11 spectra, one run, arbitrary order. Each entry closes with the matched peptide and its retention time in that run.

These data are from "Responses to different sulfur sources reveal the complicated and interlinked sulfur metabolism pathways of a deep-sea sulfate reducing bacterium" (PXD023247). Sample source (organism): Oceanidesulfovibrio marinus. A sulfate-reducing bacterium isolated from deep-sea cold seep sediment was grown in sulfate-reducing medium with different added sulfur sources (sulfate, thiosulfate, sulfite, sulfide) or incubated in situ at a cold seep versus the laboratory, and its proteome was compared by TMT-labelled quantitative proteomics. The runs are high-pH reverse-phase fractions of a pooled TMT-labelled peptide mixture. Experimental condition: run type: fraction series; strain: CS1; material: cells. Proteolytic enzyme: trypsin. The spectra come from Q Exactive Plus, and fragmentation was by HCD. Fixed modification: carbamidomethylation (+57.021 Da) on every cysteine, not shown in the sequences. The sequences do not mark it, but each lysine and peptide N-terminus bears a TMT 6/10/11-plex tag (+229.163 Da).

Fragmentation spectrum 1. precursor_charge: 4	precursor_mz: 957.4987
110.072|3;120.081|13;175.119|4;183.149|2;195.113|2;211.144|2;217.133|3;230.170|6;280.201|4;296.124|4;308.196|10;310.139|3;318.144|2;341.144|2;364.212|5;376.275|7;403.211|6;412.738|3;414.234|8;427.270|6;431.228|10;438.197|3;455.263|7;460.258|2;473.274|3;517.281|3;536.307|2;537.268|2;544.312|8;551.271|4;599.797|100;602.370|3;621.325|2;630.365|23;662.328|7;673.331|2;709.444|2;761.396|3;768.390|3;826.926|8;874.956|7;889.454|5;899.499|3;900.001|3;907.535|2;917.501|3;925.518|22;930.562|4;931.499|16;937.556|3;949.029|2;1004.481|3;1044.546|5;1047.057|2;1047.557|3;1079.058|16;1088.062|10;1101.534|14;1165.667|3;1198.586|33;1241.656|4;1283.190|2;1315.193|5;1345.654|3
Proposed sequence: TEGLPPLLDGM[+15.9949]IEHLPESPPLFPPDQVSTAPMR (confidence 0.99)
Fragment matches:
110.072|3 [immonium H];120.081|13 [immonium F];175.119|4 [y1];183.149|2 [internal-LP-CO];195.113|2 [internal-PP];211.144|2 [internal-LP];217.133|3 [unassigned];230.170|6 [whole tag];280.201|4 [unassigned];296.124|4 [unassigned];308.196|10 [internal-LPP];310.139|3 [internal-PPD];318.144|2 [unassigned];341.144|2 [internal-PDQ];364.212|5 [unassigned];376.275|7 [unassigned];403.211|6 [y3];412.738|3 [unassigned];414.234|8 [unassigned];427.270|6 [unassigned];431.228|10 [unassigned];438.197|3 [internal-PPDQ];455.263|7 [internal-PPLF];460.258|2 [b2];473.274|3 [unassigned];517.281|3 [b3];536.307|2 [internal-PPLLD];537.268|2 [internal-PPDQV];544.312|8 [unassigned];551.271|4 [y10²⁺];599.797|100 [y11²⁺];602.370|3 [a4];621.325|2 [internal-PESPPL];630.365|23 [b4];662.328|7 [y6];673.331|2 [y12²⁺];709.444|2 [unassigned];761.396|3 [y7];768.390|3 [unassigned];826.926|8 [y15²⁺];874.956|7 [b14²⁺];889.454|5 [y8];899.499|3 [unassigned];900.001|3 [unassigned];907.535|2 [unassigned];917.501|3 [unassigned];925.518|22 [unassigned];930.562|4 [unassigned];931.499|16 [b15²⁺];937.556|3 [b7];949.029|2 [unassigned];1004.481|3 [y9];1044.546|5 [b17²⁺];1047.057|2 [unassigned];1047.557|3 [unassigned];1079.058|16 [b18-H2O²⁺];1088.062|10 [b18²⁺];1101.534|14 [y10];1165.667|3 [b9];1198.586|33 [y11];1241.656|4 [b21²⁺];1283.190|2 [unassigned];1315.193|5 [b22²⁺];1345.654|3 [y12]
Retention time: 56.7 min

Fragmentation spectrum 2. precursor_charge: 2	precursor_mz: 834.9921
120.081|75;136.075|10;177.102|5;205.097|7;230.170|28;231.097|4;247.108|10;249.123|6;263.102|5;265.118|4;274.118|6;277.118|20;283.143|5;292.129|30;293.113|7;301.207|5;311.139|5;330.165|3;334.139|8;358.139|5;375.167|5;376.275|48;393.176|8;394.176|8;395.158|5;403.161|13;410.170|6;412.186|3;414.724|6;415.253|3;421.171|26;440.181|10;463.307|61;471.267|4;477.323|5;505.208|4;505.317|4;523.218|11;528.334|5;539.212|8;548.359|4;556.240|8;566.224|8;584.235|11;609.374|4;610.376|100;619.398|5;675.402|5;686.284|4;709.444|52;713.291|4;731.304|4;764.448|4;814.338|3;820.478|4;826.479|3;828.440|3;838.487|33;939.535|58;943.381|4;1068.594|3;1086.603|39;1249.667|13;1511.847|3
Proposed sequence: ANLFFSAAIEK (confidence 0.98)
Fragment matches:
120.081|75 [immonium F];136.075|10 [unassigned];177.102|5 [unassigned];205.097|7 [unassigned];230.170|28 [whole tag];231.097|4 [unassigned];247.108|10 [unassigned];249.123|6 [unassigned];263.102|5 [unassigned];265.118|4 [unassigned];274.118|6 [unassigned];277.118|20 [unassigned];283.143|5 [unassigned];292.129|30 [unassigned];293.113|7 [unassigned];301.207|5 [b1];311.139|5 [unassigned];330.165|3 [unassigned];334.139|8 [unassigned];358.139|5 [unassigned];375.167|5 [unassigned];376.275|48 [y1];393.176|8 [unassigned];394.176|8 [unassigned];395.158|5 [unassigned];403.161|13 [unassigned];410.170|6 [unassigned];412.186|3 [unassigned];414.724|6 [unassigned];415.253|3 [b2];421.171|26 [unassigned];440.181|10 [unassigned];463.307|61 [unassigned];471.267|4 [unassigned];477.323|5 [unassigned];505.208|4 [unassigned];505.317|4 [y2];523.218|11 [unassigned];528.334|5 [b3];539.212|8 [unassigned];548.359|4 [unassigned];556.240|8 [unassigned];566.224|8 [unassigned];584.235|11 [unassigned];609.374|4 [unassigned];610.376|100 [unassigned];619.398|5 [unassigned];675.402|5 [b4];686.284|4 [unassigned];709.444|52 [unassigned];713.291|4 [unassigned];731.304|4 [unassigned];764.448|4 [unassigned];814.338|3 [unassigned];820.478|4 [unassigned];826.479|3 [parent-NH3²⁺];828.440|3 [unassigned];838.487|33 [unassigned];939.535|58 [unassigned];943.381|4 [unassigned];1068.594|3 [unassigned];1086.603|39 [unassigned];1249.667|13 [unassigned];1511.847|3 [unassigned]
Retention time: 51.5 min

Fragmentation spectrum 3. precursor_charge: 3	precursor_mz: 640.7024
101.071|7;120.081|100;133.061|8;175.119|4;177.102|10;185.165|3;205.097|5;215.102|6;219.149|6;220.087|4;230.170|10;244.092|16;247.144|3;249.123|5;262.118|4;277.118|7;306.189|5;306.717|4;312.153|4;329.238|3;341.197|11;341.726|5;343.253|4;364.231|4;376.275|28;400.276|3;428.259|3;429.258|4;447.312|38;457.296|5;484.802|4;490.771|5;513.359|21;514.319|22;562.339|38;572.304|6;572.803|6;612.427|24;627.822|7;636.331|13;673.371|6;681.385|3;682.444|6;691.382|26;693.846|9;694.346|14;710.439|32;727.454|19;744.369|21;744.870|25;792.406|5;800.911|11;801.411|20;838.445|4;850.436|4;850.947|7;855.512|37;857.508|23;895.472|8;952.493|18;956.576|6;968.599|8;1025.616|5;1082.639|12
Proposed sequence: LGLVDQLGGFEDAK (confidence 0.99)
Fragment matches:
101.071|7 [immonium Q];120.081|100 [immonium F];133.061|8 [unassigned];175.119|4 [unassigned];177.102|10 [internal-GF-CO];185.165|3 [unassigned];205.097|5 [internal-GF];215.102|6 [internal-VD];219.149|6 [unassigned];220.087|4 [unassigned];230.170|10 [whole tag];244.092|16 [internal-DQ];247.144|3 [unassigned];249.123|5 [internal-FE-CO];262.118|4 [internal-GGF];277.118|7 [internal-FE];306.189|5 [unassigned];306.717|4 [unassigned];312.153|4 [unassigned];329.238|3 [unassigned];341.197|11 [unassigned];341.726|5 [unassigned];343.253|4 [b1];364.231|4 [unassigned];376.275|28 [y1];400.276|3 [b2];428.259|3 [unassigned];429.258|4 [unassigned];447.312|38 [y2];457.296|5 [unassigned];484.802|4 [unassigned];490.771|5 [unassigned];513.359|21 [b3];514.319|22 [unassigned];562.339|38 [y3];572.304|6 [unassigned];572.803|6 [unassigned];612.427|24 [b4];627.822|7 [unassigned];636.331|13 [unassigned];673.371|6 [y4-H2O];681.385|3 [unassigned];682.444|6 [unassigned];691.382|26 [y4];693.846|9 [unassigned];694.346|14 [unassigned];710.439|32 [unassigned];727.454|19 [b5];744.369|21 [unassigned];744.870|25 [unassigned];792.406|5 [unassigned];800.911|11 [unassigned];801.411|20 [unassigned];838.445|4 [y5];850.436|4 [unassigned];850.947|7 [unassigned];855.512|37 [b6];857.508|23 [unassigned];895.472|8 [y6];952.493|18 [y7];956.576|6 [unassigned];968.599|8 [b7];1025.616|5 [b8];1082.639|12 [b9]
Retention time: 51.2 min

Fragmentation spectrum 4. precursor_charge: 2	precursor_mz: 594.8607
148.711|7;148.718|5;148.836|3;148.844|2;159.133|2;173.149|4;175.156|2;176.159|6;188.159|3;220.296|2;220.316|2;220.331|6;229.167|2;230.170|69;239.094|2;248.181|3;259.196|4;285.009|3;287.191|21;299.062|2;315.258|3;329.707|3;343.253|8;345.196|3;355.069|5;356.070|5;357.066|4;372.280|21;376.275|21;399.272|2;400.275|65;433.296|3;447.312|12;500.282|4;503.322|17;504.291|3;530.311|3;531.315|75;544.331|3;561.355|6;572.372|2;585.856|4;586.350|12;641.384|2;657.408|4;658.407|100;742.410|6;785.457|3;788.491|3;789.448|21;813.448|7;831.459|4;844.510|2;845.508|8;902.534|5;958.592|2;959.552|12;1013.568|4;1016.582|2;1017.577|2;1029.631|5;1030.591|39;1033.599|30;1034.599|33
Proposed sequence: GLMPNAK (confidence 0.99)
Fragment matches:
148.711|7 [unassigned];148.718|5 [unassigned];148.836|3 [unassigned];148.844|2 [unassigned];159.133|2 [unassigned];173.149|4 [unassigned];175.156|2 [unassigned];176.159|6 [unassigned];188.159|3 [unassigned];220.296|2 [unassigned];220.316|2 [unassigned];220.331|6 [unassigned];229.167|2 [unassigned];230.170|69 [whole tag];239.094|2 [unassigned];248.181|3 [unassigned];259.196|4 [a1];285.009|3 [unassigned];287.191|21 [b1];299.062|2 [unassigned];315.258|3 [unassigned];329.707|3 [y4²⁺];343.253|8 [unassigned];345.196|3 [unassigned];355.069|5 [unassigned];356.070|5 [unassigned];357.066|4 [unassigned];372.280|21 [a2];376.275|21 [y1];399.272|2 [unassigned];400.275|65 [b2];433.296|3 [unassigned];447.312|12 [y2];500.282|4 [unassigned];503.322|17 [a3];504.291|3 [unassigned];530.311|3 [unassigned];531.315|75 [b3];544.331|3 [y3-NH3];561.355|6 [y3];572.372|2 [unassigned];585.856|4 [parent-H2O²⁺];586.350|12 [parent-NH3²⁺];641.384|2 [y4-NH3];657.408|4 [unassigned];658.407|100 [y4];742.410|6 [b5];785.457|3 [a6];788.491|3 [unassigned];789.448|21 [y5];813.448|7 [b6];831.459|4 [unassigned];844.510|2 [unassigned];845.508|8 [unassigned];902.534|5 [y6];958.592|2 [unassigned];959.552|12 [unassigned];1013.568|4 [unassigned];1016.582|2 [unassigned];1017.577|2 [unassigned];1029.631|5 [unassigned];1030.591|39 [unassigned];1033.599|30 [unassigned];1034.599|33 [unassigned]
Retention time: 26.8 min

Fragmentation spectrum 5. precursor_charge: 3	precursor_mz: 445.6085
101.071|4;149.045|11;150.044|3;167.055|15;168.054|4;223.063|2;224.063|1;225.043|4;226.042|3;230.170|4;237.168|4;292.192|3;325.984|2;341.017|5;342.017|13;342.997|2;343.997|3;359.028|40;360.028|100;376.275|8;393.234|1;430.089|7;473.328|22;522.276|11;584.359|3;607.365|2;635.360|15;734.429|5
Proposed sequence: YEIVQPK (confidence 0.99)
Fragment matches:
101.071|4 [immonium Q];149.045|11 [unassigned];150.044|3 [unassigned];167.055|15 [unassigned];168.054|4 [unassigned];223.063|2 [unassigned];224.063|1 [unassigned];225.043|4 [unassigned];226.042|3 [unassigned];230.170|4 [whole tag];237.168|4 [y2²⁺];292.192|3 [unassigned];325.984|2 [unassigned];341.017|5 [unassigned];342.017|13 [unassigned];342.997|2 [unassigned];343.997|3 [unassigned];359.028|40 [unassigned];360.028|100 [unassigned];376.275|8 [y1];393.234|1 [b1];430.089|7 [unassigned];473.328|22 [y2];522.276|11 [b2];584.359|3 [y3-NH3];607.365|2 [a3];635.360|15 [b3];734.429|5 [b4]
Retention time: 30.3 min

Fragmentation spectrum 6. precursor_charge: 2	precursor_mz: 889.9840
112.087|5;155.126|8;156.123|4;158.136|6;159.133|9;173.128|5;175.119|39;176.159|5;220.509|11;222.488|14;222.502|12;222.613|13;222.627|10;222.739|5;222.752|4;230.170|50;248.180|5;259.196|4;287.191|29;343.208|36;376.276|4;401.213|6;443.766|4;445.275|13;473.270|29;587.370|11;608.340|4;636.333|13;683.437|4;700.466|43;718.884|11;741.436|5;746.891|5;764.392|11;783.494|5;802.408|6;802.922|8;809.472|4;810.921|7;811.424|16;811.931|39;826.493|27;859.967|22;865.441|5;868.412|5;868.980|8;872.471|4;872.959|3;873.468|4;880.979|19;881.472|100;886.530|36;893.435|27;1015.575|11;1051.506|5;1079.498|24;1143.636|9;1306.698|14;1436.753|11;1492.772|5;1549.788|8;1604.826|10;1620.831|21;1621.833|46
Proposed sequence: GWYQEGEKPAR (confidence 0.99)
Fragment matches:
112.087|5 [immonium R-NH3];155.126|8 [unassigned];156.123|4 [unassigned];158.136|6 [unassigned];159.133|9 [unassigned];173.128|5 [unassigned];175.119|39 [y1];176.159|5 [unassigned];220.509|11 [unassigned];222.488|14 [unassigned];222.502|12 [unassigned];222.613|13 [unassigned];222.627|10 [unassigned];222.739|5 [unassigned];222.752|4 [unassigned];230.170|50 [whole tag];248.180|5 [unassigned];259.196|4 [a1];287.191|29 [b1];343.208|36 [y3];376.276|4 [unassigned];401.213|6 [unassigned];443.766|4 [y6²⁺];445.275|13 [a2];473.270|29 [b2];587.370|11 [unassigned];608.340|4 [a3];636.333|13 [b3];683.437|4 [y4-NH3];700.466|43 [y4];718.884|11 [b8²⁺];741.436|5 [unassigned];746.891|5 [y10²⁺];764.392|11 [b4];783.494|5 [unassigned];802.408|6 [unassigned];802.922|8 [b10²⁺];809.472|4 [unassigned];810.921|7 [unassigned];811.424|16 [unassigned];811.931|39 [unassigned];826.493|27 [unassigned];859.967|22 [unassigned];865.441|5 [a5];868.412|5 [unassigned];868.980|8 [unassigned];872.471|4 [unassigned];872.959|3 [unassigned];873.468|4 [unassigned];880.979|19 [parent-H2O²⁺];881.472|100 [parent-NH3²⁺];886.530|36 [y6];893.435|27 [b5];1015.575|11 [y7];1051.506|5 [a7];1079.498|24 [b7];1143.636|9 [y8];1306.698|14 [y9];1436.753|11 [b8];1492.772|5 [y10];1549.788|8 [unassigned];1604.826|10 [unassigned];1620.831|21 [unassigned];1621.833|46 [unassigned]
Retention time: 21.2 min

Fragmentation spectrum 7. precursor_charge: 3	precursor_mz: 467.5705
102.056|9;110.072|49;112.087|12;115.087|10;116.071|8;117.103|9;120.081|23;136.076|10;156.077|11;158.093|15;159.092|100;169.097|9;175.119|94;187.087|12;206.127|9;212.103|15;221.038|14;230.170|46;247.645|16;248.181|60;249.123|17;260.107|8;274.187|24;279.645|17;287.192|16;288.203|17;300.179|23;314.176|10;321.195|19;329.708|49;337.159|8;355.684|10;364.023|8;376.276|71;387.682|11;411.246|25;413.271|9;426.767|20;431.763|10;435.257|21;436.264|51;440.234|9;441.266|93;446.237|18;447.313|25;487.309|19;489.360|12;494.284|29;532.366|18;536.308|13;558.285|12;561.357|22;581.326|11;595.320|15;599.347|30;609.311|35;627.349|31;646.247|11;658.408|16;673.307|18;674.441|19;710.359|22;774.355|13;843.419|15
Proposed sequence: GPGWTDM[+15.9949]HVR (confidence 0.99)
Fragment matches:
102.056|9 [unassigned];110.072|49 [immonium H];112.087|12 [immonium R-NH3];115.087|10 [unassigned];116.071|8 [unassigned];117.103|9 [unassigned];120.081|23 [unassigned];136.076|10 [unassigned];156.077|11 [unassigned];158.093|15 [y1-NH3];159.092|100 [immonium W];169.097|9 [unassigned];175.119|94 [y1];187.087|12 [unassigned];206.127|9 [y3²⁺];212.103|15 [unassigned];221.038|14 [unassigned];230.170|46 [whole tag];247.645|16 [y4-CH4SO²⁺];248.181|60 [unassigned];249.123|17 [unassigned];260.107|8 [unassigned];274.187|24 [y2];279.645|17 [y4²⁺];287.192|16 [b1];288.203|17 [unassigned];300.179|23 [unassigned];314.176|10 [unassigned];321.195|19 [unassigned];329.708|49 [unassigned];337.159|8 [y5²⁺];355.684|10 [y6-CH4SO²⁺];364.023|8 [unassigned];376.276|71 [unassigned];387.682|11 [y6²⁺];411.246|25 [y3];413.271|9 [a3];426.767|20 [unassigned];431.763|10 [unassigned];435.257|21 [unassigned];436.264|51 [unassigned];440.234|9 [unassigned];441.266|93 [b3];446.237|18 [parent-CH4SO³⁺];447.313|25 [unassigned];487.309|19 [unassigned];489.360|12 [unassigned];494.284|29 [y4-CH4SO];532.366|18 [unassigned];536.308|13 [unassigned];558.285|12 [y4];561.357|22 [unassigned];581.326|11 [unassigned];595.320|15 [unassigned];599.347|30 [a4];609.311|35 [y5-CH4SO];627.349|31 [b4];646.247|11 [unassigned];658.408|16 [unassigned];673.307|18 [y5];674.441|19 [unassigned];710.359|22 [y6-CH4SO];774.355|13 [y6];843.419|15 [b6]
Retention time: 15.7 min

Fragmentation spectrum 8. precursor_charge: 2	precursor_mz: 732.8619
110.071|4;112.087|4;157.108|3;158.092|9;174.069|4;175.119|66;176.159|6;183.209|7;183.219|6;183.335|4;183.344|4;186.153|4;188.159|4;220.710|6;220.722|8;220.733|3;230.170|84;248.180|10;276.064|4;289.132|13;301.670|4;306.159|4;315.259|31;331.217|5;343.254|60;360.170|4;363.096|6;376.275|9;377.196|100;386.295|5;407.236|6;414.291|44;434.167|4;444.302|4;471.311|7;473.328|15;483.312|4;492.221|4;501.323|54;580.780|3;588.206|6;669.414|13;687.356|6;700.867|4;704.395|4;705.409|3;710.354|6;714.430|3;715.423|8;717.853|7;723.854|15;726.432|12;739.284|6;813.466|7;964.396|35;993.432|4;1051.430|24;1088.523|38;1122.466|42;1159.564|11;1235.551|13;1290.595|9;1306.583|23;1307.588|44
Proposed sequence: LASPQSCDAMR (confidence 0.99)
Fragment matches:
110.071|4 [unassigned];112.087|4 [immonium R-NH3];157.108|3 [y1-H2O];158.092|9 [y1-NH3];174.069|4 [unassigned];175.119|66 [y1];176.159|6 [unassigned];183.209|7 [unassigned];183.219|6 [unassigned];183.335|4 [unassigned];183.344|4 [unassigned];186.153|4 [unassigned];188.159|4 [unassigned];220.710|6 [unassigned];220.722|8 [unassigned];220.733|3 [unassigned];230.170|84 [whole tag];248.180|10 [unassigned];276.064|4 [internal-CD];289.132|13 [y2-NH3];301.670|4 [unassigned];306.159|4 [y2];315.259|31 [a1];331.217|5 [unassigned];343.254|60 [b1];360.170|4 [y3-NH3];363.096|6 [internal-SCD];376.275|9 [unassigned];377.196|100 [y3];386.295|5 [a2];407.236|6 [unassigned];414.291|44 [b2];434.167|4 [unassigned];444.302|4 [unassigned];471.311|7 [unassigned];473.328|15 [a3];483.312|4 [b3-H2O];492.221|4 [y4];501.323|54 [b3];580.780|3 [unassigned];588.206|6 [internal-PQSCD];669.414|13 [unassigned];687.356|6 [unassigned];700.867|4 [unassigned];704.395|4 [unassigned];705.409|3 [unassigned];710.354|6 [unassigned];714.430|3 [unassigned];715.423|8 [unassigned];717.853|7 [unassigned];723.854|15 [parent-H2O²⁺];726.432|12 [b5];739.284|6 [y6];813.466|7 [b6];964.396|35 [y8];993.432|4 [unassigned];1051.430|24 [y9];1088.523|38 [b8];1122.466|42 [y10];1159.564|11 [b9];1235.551|13 [unassigned];1290.595|9 [b10];1306.583|23 [unassigned];1307.588|44 [unassigned]
Retention time: 19.9 min

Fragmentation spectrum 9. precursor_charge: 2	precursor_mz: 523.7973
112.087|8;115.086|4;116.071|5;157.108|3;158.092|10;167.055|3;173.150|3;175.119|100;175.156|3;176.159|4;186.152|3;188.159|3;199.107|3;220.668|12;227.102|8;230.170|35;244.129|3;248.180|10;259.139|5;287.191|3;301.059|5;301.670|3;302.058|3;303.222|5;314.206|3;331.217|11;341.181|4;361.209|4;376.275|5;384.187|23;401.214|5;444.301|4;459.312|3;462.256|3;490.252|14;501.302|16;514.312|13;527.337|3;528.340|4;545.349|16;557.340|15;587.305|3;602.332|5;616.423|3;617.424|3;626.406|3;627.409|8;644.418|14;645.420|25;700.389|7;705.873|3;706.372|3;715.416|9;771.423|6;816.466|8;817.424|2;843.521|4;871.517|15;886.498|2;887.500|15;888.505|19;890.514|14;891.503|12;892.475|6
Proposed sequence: MEPLATR (confidence 0.98)
Fragment matches:
112.087|8 [immonium R-NH3];115.086|4 [unassigned];116.071|5 [unassigned];157.108|3 [y1-H2O];158.092|10 [y1-NH3];167.055|3 [unassigned];173.150|3 [unassigned];175.119|100 [y1];175.156|3 [unassigned];176.159|4 [unassigned];186.152|3 [unassigned];188.159|3 [unassigned];199.107|3 [unassigned];220.668|12 [unassigned];227.102|8 [unassigned];230.170|35 [whole tag];244.129|3 [unassigned];248.180|10 [unassigned];259.139|5 [y2-NH3];287.191|3 [unassigned];301.059|5 [unassigned];301.670|3 [unassigned];302.058|3 [unassigned];303.222|5 [unassigned];314.206|3 [unassigned];331.217|11 [unassigned];341.181|4 [unassigned];361.209|4 [b1];376.275|5 [unassigned];384.187|23 [unassigned];401.214|5 [unassigned];444.301|4 [unassigned];459.312|3 [unassigned];462.256|3 [a2];490.252|14 [b2];501.302|16 [unassigned];514.312|13 [unassigned];527.337|3 [unassigned];528.340|4 [unassigned];545.349|16 [unassigned];557.340|15 [y5];587.305|3 [b3];602.332|5 [unassigned];616.423|3 [unassigned];617.424|3 [unassigned];626.406|3 [unassigned];627.409|8 [unassigned];644.418|14 [unassigned];645.420|25 [unassigned];700.389|7 [b4];705.873|3 [unassigned];706.372|3 [unassigned];715.416|9 [unassigned];771.423|6 [b5];816.466|8 [unassigned];817.424|2 [unassigned];843.521|4 [unassigned];871.517|15 [unassigned];886.498|2 [unassigned];887.500|15 [unassigned];888.505|19 [unassigned];890.514|14 [unassigned];891.503|12 [unassigned];892.475|6 [unassigned]
Retention time: 22.4 min

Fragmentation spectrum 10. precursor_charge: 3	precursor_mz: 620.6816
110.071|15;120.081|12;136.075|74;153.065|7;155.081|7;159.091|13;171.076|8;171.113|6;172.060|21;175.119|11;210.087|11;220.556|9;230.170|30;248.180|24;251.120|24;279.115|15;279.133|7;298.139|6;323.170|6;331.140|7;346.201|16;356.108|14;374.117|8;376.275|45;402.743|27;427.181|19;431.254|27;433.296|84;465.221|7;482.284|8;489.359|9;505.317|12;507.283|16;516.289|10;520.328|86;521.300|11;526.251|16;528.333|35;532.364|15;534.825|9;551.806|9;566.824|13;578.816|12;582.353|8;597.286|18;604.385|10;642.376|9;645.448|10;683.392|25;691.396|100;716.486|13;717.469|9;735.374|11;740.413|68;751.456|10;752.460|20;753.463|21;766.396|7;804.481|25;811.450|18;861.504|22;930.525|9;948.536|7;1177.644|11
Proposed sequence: AGGIYIGSTAGYSGK (confidence 0.99)
Fragment matches:
110.071|15 [unassigned];120.081|12 [unassigned];136.075|74 [immonium Y];153.065|7 [unassigned];155.081|7 [unassigned];159.091|13 [unassigned];171.076|8 [unassigned];171.113|6 [internal-GI];172.060|21 [unassigned];175.119|11 [unassigned];210.087|11 [unassigned];220.556|9 [unassigned];230.170|30 [whole tag];248.180|24 [unassigned];251.120|24 [unassigned];279.115|15 [unassigned];279.133|7 [unassigned];298.139|6 [unassigned];323.170|6 [unassigned];331.140|7 [unassigned];346.201|16 [unassigned];356.108|14 [unassigned];374.117|8 [unassigned];376.275|45 [y1];402.743|27 [unassigned];427.181|19 [unassigned];431.254|27 [unassigned];433.296|84 [y2];465.221|7 [unassigned];482.284|8 [unassigned];489.359|9 [unassigned];505.317|12 [unassigned];507.283|16 [unassigned];516.289|10 [unassigned];520.328|86 [y3];521.300|11 [unassigned];526.251|16 [unassigned];528.333|35 [b4];532.364|15 [unassigned];534.825|9 [unassigned];551.806|9 [unassigned];566.824|13 [unassigned];578.816|12 [unassigned];582.353|8 [unassigned];597.286|18 [unassigned];604.385|10 [unassigned];642.376|9 [unassigned];645.448|10 [unassigned];683.392|25 [y4];691.396|100 [b5];716.486|13 [unassigned];717.469|9 [unassigned];735.374|11 [unassigned];740.413|68 [y5];751.456|10 [unassigned];752.460|20 [unassigned];753.463|21 [unassigned];766.396|7 [unassigned];804.481|25 [b6];811.450|18 [y6];861.504|22 [b7];930.525|9 [b8-H2O];948.536|7 [b8];1177.644|11 [b11]
Retention time: 34.0 min

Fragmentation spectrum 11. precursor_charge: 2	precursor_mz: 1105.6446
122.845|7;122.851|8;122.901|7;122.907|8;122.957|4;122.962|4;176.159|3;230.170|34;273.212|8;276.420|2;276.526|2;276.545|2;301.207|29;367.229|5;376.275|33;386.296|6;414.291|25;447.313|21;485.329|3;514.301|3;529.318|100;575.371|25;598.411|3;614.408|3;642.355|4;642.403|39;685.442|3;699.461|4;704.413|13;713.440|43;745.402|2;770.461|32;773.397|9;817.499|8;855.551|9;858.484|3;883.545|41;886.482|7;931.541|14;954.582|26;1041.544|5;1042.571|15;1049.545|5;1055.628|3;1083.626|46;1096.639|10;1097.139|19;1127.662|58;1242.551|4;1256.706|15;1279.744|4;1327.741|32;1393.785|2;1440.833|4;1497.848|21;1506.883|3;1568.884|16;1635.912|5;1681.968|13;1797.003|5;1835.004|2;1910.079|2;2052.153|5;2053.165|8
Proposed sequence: AIDIAGIAEPVNLEQAK (confidence 0.99)
Fragment matches:
122.845|7 [unassigned];122.851|8 [unassigned];122.901|7 [unassigned];122.907|8 [unassigned];122.957|4 [unassigned];122.962|4 [unassigned];176.159|3 [unassigned];230.170|34 [whole tag];273.212|8 [a1];276.420|2 [unassigned];276.526|2 [unassigned];276.545|2 [unassigned];301.207|29 [b1];367.229|5 [unassigned];376.275|33 [y1];386.296|6 [a2];414.291|25 [b2];447.313|21 [y2];485.329|3 [unassigned];514.301|3 [unassigned];529.318|100 [b3];575.371|25 [y3];598.411|3 [unassigned];614.408|3 [a4];642.355|4 [unassigned];642.403|39 [b4];685.442|3 [a5];699.461|4 [unassigned];704.413|13 [y4];713.440|43 [b5];745.402|2 [unassigned];770.461|32 [b6];773.397|9 [unassigned];817.499|8 [y5];855.551|9 [a7];858.484|3 [unassigned];883.545|41 [b7];886.482|7 [unassigned];931.541|14 [y6];954.582|26 [b8];1041.544|5 [unassigned];1042.571|15 [unassigned];1049.545|5 [unassigned];1055.628|3 [a9];1083.626|46 [b9];1096.639|10 [parent-H2O²⁺];1097.139|19 [parent-NH3²⁺];1127.662|58 [y8];1242.551|4 [unassigned];1256.706|15 [y9];1279.744|4 [b11];1327.741|32 [y10];1393.785|2 [b12];1440.833|4 [y11];1497.848|21 [y12];1506.883|3 [b13];1568.884|16 [y13];1635.912|5 [b14];1681.968|13 [y14];1797.003|5 [y15];1835.004|2 [b16];1910.079|2 [y16];2052.153|5 [unassigned];2053.165|8 [unassigned]
Retention time: 50.3 min